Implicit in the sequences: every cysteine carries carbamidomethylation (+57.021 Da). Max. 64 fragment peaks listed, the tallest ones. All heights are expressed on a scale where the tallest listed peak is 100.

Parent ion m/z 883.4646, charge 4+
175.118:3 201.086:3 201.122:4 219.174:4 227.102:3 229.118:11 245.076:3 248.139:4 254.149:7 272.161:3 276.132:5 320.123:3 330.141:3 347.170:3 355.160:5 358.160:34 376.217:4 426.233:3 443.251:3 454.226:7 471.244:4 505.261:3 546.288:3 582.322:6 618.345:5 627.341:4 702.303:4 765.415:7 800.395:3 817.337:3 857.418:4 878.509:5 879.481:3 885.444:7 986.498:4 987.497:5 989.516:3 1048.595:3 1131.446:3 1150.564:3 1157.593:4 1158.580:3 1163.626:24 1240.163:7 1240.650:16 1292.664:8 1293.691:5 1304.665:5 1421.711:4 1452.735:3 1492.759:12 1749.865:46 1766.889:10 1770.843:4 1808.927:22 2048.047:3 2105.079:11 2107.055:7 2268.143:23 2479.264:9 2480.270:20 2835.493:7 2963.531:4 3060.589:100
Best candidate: IDELPEGAVKPPANKYPIFFFGTHETAFLGPK
Estimated confidence: strong
Lower-ranked matches: none found
PTMs: none; Elemental formula: C169H248N38O45; Monoisotopic mass: 3529.8286 Da; Precursor error: +0.2 ppm; Intensity explained: 49%; Backbone bonds with an ion: 9 of 31; Protein match: Hepatoma-derived growth factor-related protein 3 (HDGFL3, Q9Y3E1); Residues: 29-60; Neutral mass: 3529.829 Da; Residues whose order the peaks leave open: I1-D2, E6-K10, P11-K15, P17-F20, G22-K32
Fragment assignments: 201.12 a2, 227.10 int(PE), 229.12 b2, 245.08 int(DE), 355.16 int(PEGA), 358.16 b3, 443.25 a4, 454.23 int(PEGAV), 471.24 b4, 582.32 int(PEGAVK), 986.50 y17^2+, 1157.59 y11, 1304.67 y12, 1808.93 y16, 2268.14 y20-NH3, 2479.26 y22, 2480.27 y22 isotope, 2963.53 y27, 3060.59 y28

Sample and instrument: Sample organism: Homo sapiens. Sample conditions: material: kidney glomeruli (laser-microdissected, FFPE biopsy); clinical group: membranous nephropathy. Protein digestion was performed with trypsin. The mass spectrometer used for acquisition was Q Exactive.